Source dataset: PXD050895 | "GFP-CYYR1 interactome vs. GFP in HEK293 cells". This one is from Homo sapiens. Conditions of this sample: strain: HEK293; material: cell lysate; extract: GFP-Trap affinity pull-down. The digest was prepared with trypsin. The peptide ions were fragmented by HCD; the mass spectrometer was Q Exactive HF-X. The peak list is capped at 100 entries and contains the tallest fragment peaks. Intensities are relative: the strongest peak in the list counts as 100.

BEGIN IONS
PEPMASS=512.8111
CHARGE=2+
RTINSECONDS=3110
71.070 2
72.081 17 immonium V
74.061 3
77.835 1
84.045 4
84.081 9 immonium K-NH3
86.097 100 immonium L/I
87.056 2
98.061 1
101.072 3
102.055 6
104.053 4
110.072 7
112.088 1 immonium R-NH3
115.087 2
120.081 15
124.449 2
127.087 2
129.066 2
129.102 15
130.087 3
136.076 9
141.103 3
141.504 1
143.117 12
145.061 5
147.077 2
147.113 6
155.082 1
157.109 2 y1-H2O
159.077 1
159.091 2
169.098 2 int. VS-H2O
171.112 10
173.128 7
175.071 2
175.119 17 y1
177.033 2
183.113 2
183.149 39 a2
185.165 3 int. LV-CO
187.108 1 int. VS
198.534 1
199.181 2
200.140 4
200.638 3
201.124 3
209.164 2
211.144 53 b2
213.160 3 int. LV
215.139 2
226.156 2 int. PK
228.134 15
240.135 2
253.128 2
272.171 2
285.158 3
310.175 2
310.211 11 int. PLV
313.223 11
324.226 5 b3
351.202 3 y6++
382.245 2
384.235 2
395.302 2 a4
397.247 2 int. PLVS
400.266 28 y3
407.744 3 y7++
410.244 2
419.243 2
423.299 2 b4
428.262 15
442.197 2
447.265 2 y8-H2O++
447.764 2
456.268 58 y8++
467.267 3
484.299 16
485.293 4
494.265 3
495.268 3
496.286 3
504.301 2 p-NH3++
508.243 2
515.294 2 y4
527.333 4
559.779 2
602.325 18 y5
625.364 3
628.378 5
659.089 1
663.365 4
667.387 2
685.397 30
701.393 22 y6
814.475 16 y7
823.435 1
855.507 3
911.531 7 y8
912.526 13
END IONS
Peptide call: IPLVSDPKR (0.99)
Modified residues: none | Elemental formula: C46H81N13O13 | Theoretical neutral mass: 1023.6077 Da | Share of listed intensity explained: 57% | Backbone bonds with an ion: 7 of 8 | Protein: Peroxiredoxin-1 (PRDX1, Q06830) | Location: 102-110 | Measured neutral mass: 1023.608 Da | Residues the ladder does not order: P7-K8